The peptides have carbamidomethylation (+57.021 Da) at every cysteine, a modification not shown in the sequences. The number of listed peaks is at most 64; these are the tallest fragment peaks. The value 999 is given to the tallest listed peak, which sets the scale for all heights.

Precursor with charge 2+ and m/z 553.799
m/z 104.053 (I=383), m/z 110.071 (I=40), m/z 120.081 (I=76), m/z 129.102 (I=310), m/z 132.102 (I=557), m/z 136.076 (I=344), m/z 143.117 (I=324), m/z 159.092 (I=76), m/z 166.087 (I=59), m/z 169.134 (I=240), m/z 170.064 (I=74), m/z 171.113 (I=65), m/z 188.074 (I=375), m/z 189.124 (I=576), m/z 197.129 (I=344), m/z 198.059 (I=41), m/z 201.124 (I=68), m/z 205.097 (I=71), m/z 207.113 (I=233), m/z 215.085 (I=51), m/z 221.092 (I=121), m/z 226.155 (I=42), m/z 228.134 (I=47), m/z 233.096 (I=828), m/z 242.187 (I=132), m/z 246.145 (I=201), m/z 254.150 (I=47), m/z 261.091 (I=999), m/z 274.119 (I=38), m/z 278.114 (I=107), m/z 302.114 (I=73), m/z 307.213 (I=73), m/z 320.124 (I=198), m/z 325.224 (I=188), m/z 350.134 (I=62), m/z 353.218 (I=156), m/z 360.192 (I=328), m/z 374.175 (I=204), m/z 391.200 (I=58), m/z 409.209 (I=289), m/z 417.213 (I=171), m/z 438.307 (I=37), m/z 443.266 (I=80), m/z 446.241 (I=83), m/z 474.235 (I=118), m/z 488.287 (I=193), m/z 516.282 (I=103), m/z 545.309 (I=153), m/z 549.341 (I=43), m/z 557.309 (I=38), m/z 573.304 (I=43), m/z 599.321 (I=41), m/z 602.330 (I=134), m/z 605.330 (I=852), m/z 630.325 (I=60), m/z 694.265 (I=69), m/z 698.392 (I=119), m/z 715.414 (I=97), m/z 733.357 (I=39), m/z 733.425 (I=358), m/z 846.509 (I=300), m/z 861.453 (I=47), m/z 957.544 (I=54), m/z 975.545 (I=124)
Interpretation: MEIKPVYGGL 0.80; MEIKPVYGGI 0.15
Mass alone cannot separate the I and L versions.
Observed mass: 1105.583 Da
Fragment matches under the best match: 104.053 (Imm-M); 132.102 (y1); 136.076 (Imm-Y); 169.134 (int(PV-CO)); 171.113 (y2-H2O); 189.124 (y2); 197.129 (int(PV)); 221.092 (int(YG)); 226.155 (int(KP)); 228.134 (y3-H2O); 233.096 (a2); 242.187 (int(IK)); 246.145 (y3); 261.091 (b2); 278.114 (int(YGG)); 325.224 (int(KPV)); 360.192 (int(PVY)); 374.175 (b3); 391.200 (y4-H2O); 409.209 (y4); 417.213 (int(PVYG)); 438.307 (int(IKPV)); 474.235 (int(PVYGG)); 488.287 (int(KPVY)); 599.321 (b5); 605.330 (y6); 698.392 (b6); 733.425 (y7); 846.509 (y8); 861.453 (b7); 957.544 (y9-H2O); 975.545 (y9)

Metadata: Sample from Caenorhabditis elegans. Recorded for this sample: strain: syp-4::ha(ie29); gfp::cosa-1(meIs8); genotype: HA-tagged SYP-4, GFP-tagged COSA-1; material: meiotic nuclei from germline; time: young adult (48 hours after L1); medium: peptone-enriched nematode growth medium with E. coli OP50; treatment: bait: anti-HA antibody (SYP-4::HA); extract: anti-HA immunoprecipitation, in-gel digestion. The peptides result from digestion with chymotrypsin.